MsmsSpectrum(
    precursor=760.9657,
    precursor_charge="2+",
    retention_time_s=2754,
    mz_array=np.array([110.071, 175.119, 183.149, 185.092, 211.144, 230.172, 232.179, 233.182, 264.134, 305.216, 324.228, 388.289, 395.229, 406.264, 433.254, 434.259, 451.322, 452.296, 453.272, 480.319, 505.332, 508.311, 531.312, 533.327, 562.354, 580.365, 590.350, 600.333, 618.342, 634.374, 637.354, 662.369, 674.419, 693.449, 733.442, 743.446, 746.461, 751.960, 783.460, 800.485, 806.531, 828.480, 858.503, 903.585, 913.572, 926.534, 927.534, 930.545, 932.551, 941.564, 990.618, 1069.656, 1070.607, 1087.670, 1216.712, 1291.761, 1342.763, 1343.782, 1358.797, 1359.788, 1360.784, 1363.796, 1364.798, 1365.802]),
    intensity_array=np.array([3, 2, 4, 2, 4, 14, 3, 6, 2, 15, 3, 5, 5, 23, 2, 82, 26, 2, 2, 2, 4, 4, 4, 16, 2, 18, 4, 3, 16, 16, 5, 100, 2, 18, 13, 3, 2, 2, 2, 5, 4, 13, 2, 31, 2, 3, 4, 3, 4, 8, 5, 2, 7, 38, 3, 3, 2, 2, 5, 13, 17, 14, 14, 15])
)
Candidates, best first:
#1 (tmtpro)-EPSPLLEK(tmtpro)	0.99
Mods: a TMTpro tag on the N-terminus and a TMTpro tag on K8
Chemical formula: C57[13C]14H119N11[15N]4O20
Precursor mass error: +4.0 ppm
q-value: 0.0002
Source protein: Protein polybromo-1 (PBRM1, Q86U86)
Location: 1300-1307
Neutral mass: 1519.917 Da
Residues the ladder does not order: none
What each peak is:
- internal PL-CO, 183.149
- internal PS, 185.092
- internal PL, 211.144
- cleaved tag, 305.216
- internal PLL, 324.228
- internal PSPL, 395.229
- a1, 406.264
- b1, 434.259
- y1, 451.322
- y5++, 452.296
- internal PLLE, 453.272
- internal PSPLL, 508.311
- b2, 531.312
- y2-H2O, 562.354
- y2, 580.365
- a3, 590.350
- b3-H2O, 600.333
- b3, 618.342
- internal PSPLLE, 637.354
- y3, 693.449
- precursor-H2O++, 751.960
- a5, 800.485
- y4, 806.531
- b5, 828.480
- y5, 903.585
- a6, 913.572
- b6, 941.564
- y6, 990.618
- y7-H2O, 1069.656
- b7, 1070.607
- y7, 1087.670

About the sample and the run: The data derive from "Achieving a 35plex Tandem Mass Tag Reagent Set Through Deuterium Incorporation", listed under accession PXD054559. The specimen is from Homo sapiens. The sample: material: cells. The digesting enzyme was trypsin. Fragmentation technique: HCD.